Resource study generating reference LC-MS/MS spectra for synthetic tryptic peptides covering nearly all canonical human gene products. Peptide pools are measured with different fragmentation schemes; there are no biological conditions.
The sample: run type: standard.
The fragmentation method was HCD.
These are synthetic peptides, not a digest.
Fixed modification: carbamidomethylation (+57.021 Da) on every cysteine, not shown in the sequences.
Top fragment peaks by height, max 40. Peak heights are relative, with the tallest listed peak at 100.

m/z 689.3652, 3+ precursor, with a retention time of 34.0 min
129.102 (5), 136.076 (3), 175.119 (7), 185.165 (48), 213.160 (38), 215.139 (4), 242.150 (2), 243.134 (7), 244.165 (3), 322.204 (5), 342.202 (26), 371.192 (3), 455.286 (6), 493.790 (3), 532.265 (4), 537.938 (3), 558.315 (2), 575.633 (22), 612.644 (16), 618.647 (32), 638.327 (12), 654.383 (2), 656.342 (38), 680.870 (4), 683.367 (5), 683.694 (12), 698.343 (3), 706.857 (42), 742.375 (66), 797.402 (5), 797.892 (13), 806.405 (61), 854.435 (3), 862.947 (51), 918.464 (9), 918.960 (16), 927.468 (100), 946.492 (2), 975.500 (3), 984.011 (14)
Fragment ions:
* 175.12 = y1
* 322.20 = y5^2
* 493.79 = y8^2
* 558.32 = y9^2
* 638.33 = y10^2
* 706.86 = y11^2
* 742.38 = y12^2
* 806.41 = y13^2
* 862.95 = y14^2
* 575.63 = y14^3
* 927.47 = y15^2
* 618.65 = y15^3
* 984.01 = y16^2
* 656.34 = y16^3
* 213.16 = b2
* 342.20 = b3
* 455.29 = b4
* 654.38 = b6
* 946.49 = b16^2
* 698.34 = y11-NH3^2
* 797.40 = y13-H2O^2
* 797.89 = y13-NH3^2
* 854.44 = y14-NH3^2
* 918.46 = y15-H2O^2
* 918.96 = y15-NH3^2
* 975.50 = y16-NH3^2
* 185.17 = a2
* 683.37 = precursor-H2O^3
* 683.69 = precursor-NH3^3
* 215.14 = internal-TL
* 242.15 = internal-LQ
* 243.13 = internal-LE
* 371.19 = internal-ELQ
Putative peptide: VLELQAHCETLEAQLRR, 99%
Precursor mass error: -0.0 ppm | Intensity explained: 95% | Bonds covered: 11 of 16 | Observed mass: 2065.074 Da | Residues the ladder does not order: T10-E12, A13-R16